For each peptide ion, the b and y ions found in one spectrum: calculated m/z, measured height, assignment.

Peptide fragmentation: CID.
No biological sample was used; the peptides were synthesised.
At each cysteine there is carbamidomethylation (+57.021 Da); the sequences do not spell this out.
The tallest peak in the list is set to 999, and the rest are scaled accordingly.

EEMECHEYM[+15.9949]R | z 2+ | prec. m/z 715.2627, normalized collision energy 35
259.092	94	b2
322.154	62	y2
390.133	31	b3
456.179	94	y6++
485.218	312	y3
519.176	31	b4
520.700	94	y7++
554.689	62	b8++
586.220	999	y8++
614.260	406	y4
628.207	31	b9++
650.741	375	y9++
679.206	219	b5
751.319	468	y5
816.265	219	b6
911.350	437	y6
945.308	250	b7
1040.392	281	y7
1108.371	94	b8
1171.433	94	y8
1255.406	94	b9

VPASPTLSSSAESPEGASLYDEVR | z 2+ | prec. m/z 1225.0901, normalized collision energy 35
403.230	70	y3
518.257	70	y4
553.298	20	b6
666.382	70	b7
681.320	140	y5
753.414	30	b8
794.404	110	y6
805.371	10	y15++
840.446	20	b9
881.436	360	y7
892.403	10	y17++
927.478	20	b10
952.473	90	y8
998.515	60	b11
999.469	30	y19++
1009.495	380	y9
1047.995	370	y20++
1091.511	220	y21++
1127.558	260	b12
1138.537	50	y10
1175.556	400	y23++
1214.590	40	b13
1235.590	999	y11
1322.622	899	y12
1440.685	110	b15
1451.665	350	y13
1497.707	30	b16
1522.702	290	y14
1568.744	110	b17
1609.734	280	y15
1655.776	30	b18
1696.766	330	y16
1768.860	50	b19
1783.798	500	y17
1896.882	100	y18
1931.923	50	b20
1997.930	30	y19

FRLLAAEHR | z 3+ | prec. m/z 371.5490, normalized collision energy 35
156.593	244	y2++
175.119	234	y1
209.134	32	b3++
221.114	96	y3++
256.632	723	y4++
265.676	64	b4++
292.151	404	y5++
301.195	117	b5++
304.177	85	b2
312.178	957	y2
336.713	128	b6++
348.693	64	y6++
401.235	32	b7++
405.235	53	y7++
417.261	298	b3
441.220	999	y3
469.764	181	b8++
483.286	74	y8++
512.258	850	y4
530.345	574	b4
583.295	372	y5
601.382	723	b5
672.419	276	b6
801.462	128	b7

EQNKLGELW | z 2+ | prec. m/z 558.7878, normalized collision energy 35
205.097	905	y1
258.108	62	b2
318.181	999	y2
372.151	16	b3
430.237	31	y7++
447.224	187	y3
456.743	140	b8++
494.267	31	y8++
500.246	31	b4
504.245	687	y4
613.330	47	b5
617.329	796	y5
670.352	31	b6
745.424	156	y6
799.394	140	b7
859.467	312	y7
912.479	328	b8

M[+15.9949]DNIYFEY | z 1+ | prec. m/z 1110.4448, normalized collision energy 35
377.113	70	b3
458.192	20	y3
490.197	300	b4
621.255	60	y4
653.260	440	b5
734.340	50	y5
800.328	450	b6
848.383	150	y6
929.371	999	b7

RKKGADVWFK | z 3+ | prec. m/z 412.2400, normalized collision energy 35
147.113	170	y1
207.153	170	b3++
235.664	20	b4++
271.182	110	b5++
285.203	90	b2
290.168	20	y4++
294.181	120	y2
328.696	440	b6++
378.230	230	b7++
383.200	20	y6++
470.320	20	b4
471.269	549	b8++
475.758	50	y8++
480.261	220	y3
539.806	30	y9++
541.357	20	b5
544.804	999	b9++
579.329	220	y4
656.384	40	b6
694.356	100	y5
755.452	100	b7
765.393	20	y6
822.414	80	y7
941.532	10	b8
950.509	20	y8

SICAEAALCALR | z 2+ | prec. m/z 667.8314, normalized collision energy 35
201.123	20	b2
288.203	110	y2
359.240	160	y3
361.154	120	b3
432.191	80	b4
452.239	20	y8++
487.758	20	y9++
519.271	749	y4
561.234	100	b5
567.773	999	y10++
624.315	30	y11++
632.271	589	b6
703.308	30	b7
703.392	529	y6
774.429	370	y7
816.392	310	b8
903.472	220	y8
974.509	220	y9
976.423	170	b9
1047.460	130	b10
1134.539	110	y10
1160.544	370	b11

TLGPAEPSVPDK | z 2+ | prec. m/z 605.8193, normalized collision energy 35
215.139	60	b2
262.140	20	y2
272.160	30	b3
359.193	440	y3
440.250	10	b5
458.261	10	y4
470.243	280	y9++
498.753	999	y10++
555.295	40	y11++
569.293	130	b6
642.346	500	y6
753.378	20	b8
771.388	80	y7
842.425	40	y8
852.446	400	b9
939.478	130	y9
996.500	519	y10
1064.526	10	b11

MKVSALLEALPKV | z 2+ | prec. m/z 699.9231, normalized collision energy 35
246.181	60	y2
260.143	130	b2
328.703	20	y6++
343.234	480	y3
359.211	170	b3
372.228	20	b7++
385.245	20	y7++
436.749	20	b8++
441.787	60	y8++
446.243	50	b4
456.318	210	y4
472.268	50	b9++
517.280	120	b5
527.355	200	y5
528.810	80	b10++
570.355	60	y11++
577.336	30	b11++
630.364	180	b6
634.403	190	y12++
641.384	889	b12++
656.398	460	y6
743.448	190	b7
769.482	280	y7
872.491	200	b8
882.566	210	y8
943.528	350	b9
953.603	160	y9
1040.635	460	y10
1056.612	999	b10
1139.703	639	y11
1153.665	40	b11
1267.798	30	y12

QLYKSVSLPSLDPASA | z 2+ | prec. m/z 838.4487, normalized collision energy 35
345.177	130	y4
405.213	20	b3
460.204	70	y5
573.288	20	y6
620.340	20	b5
660.320	20	y7
666.364	10	b12++
714.890	20	b13++
717.877	20	y14++
719.409	130	b6
750.409	60	b14++
757.373	999	y8
774.419	20	y15++
793.925	150	b15++
806.441	120	b7
870.457	110	y9
919.525	829	b8
957.489	120	y10
1016.578	20	b9
1056.557	20	y11
1103.609	20	b10
1143.589	30	y12
1216.694	140	b11
1271.684	30	y13
1331.721	290	b12